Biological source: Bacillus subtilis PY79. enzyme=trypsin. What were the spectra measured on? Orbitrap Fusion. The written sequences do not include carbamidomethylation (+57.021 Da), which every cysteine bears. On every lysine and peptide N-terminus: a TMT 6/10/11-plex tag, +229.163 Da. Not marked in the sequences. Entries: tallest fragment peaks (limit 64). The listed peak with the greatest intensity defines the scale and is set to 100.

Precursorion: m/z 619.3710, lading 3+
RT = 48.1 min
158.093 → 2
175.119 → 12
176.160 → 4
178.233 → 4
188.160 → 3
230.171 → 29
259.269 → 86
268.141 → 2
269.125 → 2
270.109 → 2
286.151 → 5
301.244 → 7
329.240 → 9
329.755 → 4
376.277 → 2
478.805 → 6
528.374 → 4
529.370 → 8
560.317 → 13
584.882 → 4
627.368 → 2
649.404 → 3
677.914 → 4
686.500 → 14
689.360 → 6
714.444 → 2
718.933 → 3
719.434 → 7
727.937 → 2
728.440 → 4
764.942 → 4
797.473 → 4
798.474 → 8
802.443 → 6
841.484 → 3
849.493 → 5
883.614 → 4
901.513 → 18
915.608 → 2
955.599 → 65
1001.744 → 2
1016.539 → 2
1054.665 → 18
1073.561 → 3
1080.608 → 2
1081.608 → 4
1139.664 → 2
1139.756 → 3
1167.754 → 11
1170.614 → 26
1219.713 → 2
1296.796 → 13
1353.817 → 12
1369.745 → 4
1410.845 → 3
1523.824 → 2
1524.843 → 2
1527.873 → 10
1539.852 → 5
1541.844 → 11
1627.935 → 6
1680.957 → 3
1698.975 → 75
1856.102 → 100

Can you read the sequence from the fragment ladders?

Charge 3+ and m/z 619.3710 put the neutral mass of the precursor at 1855.091 Da.

y ladder as read from the C-terminus, with water plus a proton (19.018) as the base:
y1 175.119: +156.101 = R
y? 560.317: +385.198 = residues not identified by this step
y? 689.360: +129.043 = E
y? 802.443: +113.083 = L/I
y? 901.513: +99.070 = V
y? 1016.539: +115.026 = D
y? 1073.561: +57.022 = G
y? 1170.614: +97.053 = P
y? 1527.873: +357.259 = K(+229.16)
Mass difference, last y ion to MH+: 328.23 = V with the terminal +229.16

The b series is read from the N-terminus and starts from a proton (1.007):
b1 329.240: +328.233 = V with the terminal +229.16
b2 686.500: +357.260 = K(+229.16)
b? 955.599: +269.099 = residues not identified by this step
b? 1054.665: +99.066 = V
b? 1167.754: +113.089 = L/I
b? 1296.796: +129.042 = E
b? 1353.817: +57.021 = G

Across the two ladders, b 1353.817 to the complement of y 175.119: 328.17 = residues not identified by this step

That gives VKPGDVLEG[328.17 Da]R; these steps do not settle the rest. I and L are not distinguished.

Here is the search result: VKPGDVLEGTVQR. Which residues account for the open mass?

328.17: TVQ, 328.175 by calculation
Peptide mass: 1855.093 Da (calculated).

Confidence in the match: firm
Assigned peaks: 175.119 [y1], 560.317 [y5], 689.360 [y6], 802.443 [y7], 901.513 [y8], 1016.539 [y9], 1073.561 [y10], 1170.614 [y11], 1527.873 [y12], 329.240 [b1], 686.500 [b2], 955.599 [b5], 1054.665 [b6], 1167.754 [b7], 1296.796 [b8], 1353.817 [b9], 727.937 [b10++], 158.093 [y1-NH3], 286.151 [y2-NH3], 718.933 [b10-H2O++], 301.244 [a1], 1139.756 [a7], 1856.102 [parent], 270.109 [internal PGD], 627.368 [internal KPGD], 230.171 [intact tag]